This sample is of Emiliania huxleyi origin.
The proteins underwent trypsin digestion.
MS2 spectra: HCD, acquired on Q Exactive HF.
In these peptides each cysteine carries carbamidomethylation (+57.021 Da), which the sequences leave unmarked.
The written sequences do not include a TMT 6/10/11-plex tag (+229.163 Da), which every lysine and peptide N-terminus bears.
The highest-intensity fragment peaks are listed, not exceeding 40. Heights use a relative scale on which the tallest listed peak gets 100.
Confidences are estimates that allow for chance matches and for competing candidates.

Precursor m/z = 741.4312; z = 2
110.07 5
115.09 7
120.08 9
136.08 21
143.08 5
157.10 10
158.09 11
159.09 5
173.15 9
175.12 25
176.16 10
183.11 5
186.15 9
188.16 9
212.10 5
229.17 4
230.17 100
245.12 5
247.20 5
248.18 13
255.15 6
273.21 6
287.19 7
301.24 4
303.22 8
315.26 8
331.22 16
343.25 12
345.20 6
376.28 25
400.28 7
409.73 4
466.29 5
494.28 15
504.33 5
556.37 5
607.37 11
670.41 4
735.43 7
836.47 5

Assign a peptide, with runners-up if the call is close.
{"TYIQTLSAISR": "almost certain, 99%"}

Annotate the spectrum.
- 136.08: Imm-Y
- 158.09: y1-17
- 175.12: y1
- 230.17: intact tag
- 245.12: y2-17
- 303.22: a1
- 331.22: b1
- 466.29: a2
- 494.28: b2
- 607.37: b3
- 735.43: b4
- 836.47: b5